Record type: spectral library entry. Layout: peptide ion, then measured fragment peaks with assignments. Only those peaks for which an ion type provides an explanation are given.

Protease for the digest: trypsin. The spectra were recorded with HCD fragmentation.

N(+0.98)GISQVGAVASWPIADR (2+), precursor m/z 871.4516
peak 158.0921 3 "y1-NH3"
peak 159.0917 3 "imm W"
peak 171.1125 2 "GI internal"
peak 175.1186 39 "y1"
peak 183.1485 3 "PI-CO internal"
peak 198.0877 6 "SQ-H2O internal"
peak 200.1389 7 "QV-CO internal"
peak 211.1444 2 "PI internal"
peak 216.0972 25 "SQ internal"
peak 228.1341 6 "QV internal"
peak 258.1447 12 "a3"
peak 286.1382 22 "b3"
peak 290.1447 3 "y2"
peak 297.1557 3 "SQV-H2O internal"
peak 315.1652 3 "SQV internal"
peak 355.1601 11 "b4-H2O"
peak 361.1834 7 "y3"
peak 372.1856 2 "SQVG internal"
peak 373.1713 8 "b4"
peak 483.2171 3 "b5-H2O"
peak 501.2335 8 "b5"
peak 554.2930 16 "y5-NH3"
peak 571.3185 42 "y5"
peak 600.2969 2 "b6"
peak 728.3550 3 "b8"
peak 740.3752 3 "y6-NH3"
peak 757.3936 13 "y6"
peak 844.4265 26 "y7"
peak 915.4664 61 "y8"
peak 1014.5331 37 "y9"
peak 1085.5709 18 "y10"
peak 1142.5923 100 "y11"
peak 1241.6559 32 "y12"
peak 1369.7222 4 "y13"
peak 1456.7600 8 "y14"
peak 1457.7670 9 "y14 M+1"
Reliability: confident

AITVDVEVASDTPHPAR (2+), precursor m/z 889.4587
peak 157.1335 87 "a2"
peak 169.0967 6 "PA internal"
peak 173.1280 40 "TV-CO internal"
peak 175.1187 34 "y1"
peak 185.1282 94 "b2"
peak 187.1073 16 "VD-CO internal"
peak 201.1229 33 "TV internal"
peak 207.1246 9 "PH-CO internal"
peak 215.1031 19 "VD internal"
peak 235.1187 8 "PH internal"
peak 268.1653 67 "b3-H2O"
peak 286.1765 35 "b3"
peak 314.1731 10 "VDV internal"
peak 316.1505 43 "TVD internal"
peak 326.1813 13 "y3-NH3"
peak 343.2086 35 "y3"
peak 367.2340 14 "b4-H2O"
peak 482.2582 10 "b5-H2O"
peak 500.2712 8 "b5"
peak 577.3202 35 "y5"
peak 678.3683 100 "y6"
peak 880.4301 11 "y8"
peak 951.4692 49 "y9"
peak 1050.5387 43 "y10"
peak 1179.5698 39 "y11"
peak 1180.5811 40 "y11 M+1"
peak 1278.6553 14 "y12"
peak 1393.6671 52 "y13"
Reliability: confident

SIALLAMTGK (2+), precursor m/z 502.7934
peak 84.0809 11 "imm K-NH3"
peak 86.0965 62 "imm L/I"
peak 101.1070 3 "imm K"
peak 129.1017 5 "y1-H2O"
peak 147.1119 4 "y1"
peak 157.1329 9 "IA-CO internal"
peak 173.1277 100 "a2"
peak 185.1273 8 "IA internal"
peak 199.1795 3 "LL-CO internal"
peak 201.1229 27 "b2"
peak 204.1331 8 "y2"
peak 227.1740 4 "LL internal"
peak 272.1591 14 "b3"
peak 298.2109 10 "IAL internal"
peak 305.1813 15 "y3"
peak 369.2469 5 "ALLA internal"
peak 436.2203 8 "y4"
peak 507.2582 9 "y5"
peak 620.3401 8 "y6"
peak 733.4210 3 "y7"
peak 804.4649 9 "y8"
Reliability: confident

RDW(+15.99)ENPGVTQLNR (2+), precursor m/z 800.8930
peak 112.0870 34 "imm R-NH3"
peak 155.0808 11 "PG internal"
peak 157.1083 19 "y1-H2O"
peak 158.0923 21 "y1-NH3"
peak 175.1188 77 "y1"
peak 212.1024 17 "NP internal"
peak 230.1134 14 "TQ internal"
peak 254.1493 5 "PGV internal"
peak 255.1088 52 "b2-NH3"
peak 272.1348 100 "b2"
peak 289.1604 11 "y2"
peak 355.1952 4 "PGVT internal"
peak 368.1914 8 "NPGV internal"
peak 385.2176 11 "y3-NH3"
peak 402.2458 11 "y3"
peak 457.1835 8 "b3-NH3"
peak 474.2120 7 "b3"
peak 575.2555 14 "a4"
peak 586.2253 14 "b4-NH3"
peak 603.2497 26 "b4"
peak 631.3519 12 "y5"
peak 689.3035 11 "a5"
peak 700.2635 23 "b5-NH3"
peak 717.2946 51 "b5"
peak 730.4202 8 "y6"
peak 787.4457 5 "y7"
peak 854.3444 9 "b7-NH3"
peak 867.4706 9 "y8-NH3"
peak 871.3714 17 "b7"
peak 884.4907 51 "y8"
peak 942.4387 18 "a8"
peak 970.4407 14 "b8"
peak 981.5087 11 "y9-NH3"
peak 998.5344 15 "y9"
peak 999.5453 15 "y9 M+1"
peak 1071.4854 9 "b9"
peak 1127.5732 4 "y10"
peak 1171.5490 8 "a10"
peak 1199.5453 10 "b10"
peak 1329.6467 20 "y11"
peak 1426.6720 4 "b12"
peak 1427.6652 11 "y12-NH3"
peak 1444.6890 4 "y12"
Reliability: probable

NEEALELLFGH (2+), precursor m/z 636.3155
peak 102.0547 59 "imm E"
peak 110.0708 39 "imm H"
peak 120.0805 31 "imm F"
peak 156.0757 100 "y1"
peak 157.1324 4 "AL-CO internal"
peak 185.1266 5 "AL internal"
peak 195.0864 12 "y2-H2O"
peak 201.0870 4 "EA internal"
peak 213.0973 73 "y2"
peak 215.1376 9 "LE-CO internal"
peak 216.0966 77 "a2"
peak 226.0809 29 "b2-H2O"
peak 227.0639 18 "b2-NH3"
peak 243.1322 30 "LE internal"
peak 244.0911 67 "b2"
peak 314.1691 20 "EAL internal"
peak 355.1228 5 "b3-H2O"
peak 356.1056 15 "b3-NH3"
peak 356.2146 14 "LEL internal"
peak 360.1649 68 "y3"
peak 373.1325 32 "b3"
peak 427.1406 3 "b4-NH3"
peak 427.2511 11 "ALEL internal"
peak 443.2098 5 "EEAL internal"
peak 444.1680 10 "b4"
peak 473.2478 21 "y4"
peak 586.3275 12 "y5"
peak 715.3721 8 "y6"
peak 828.4582 4 "y7"
peak 899.4851 5 "y8"
peak 1028.5266 5 "y9"
Reliability: confident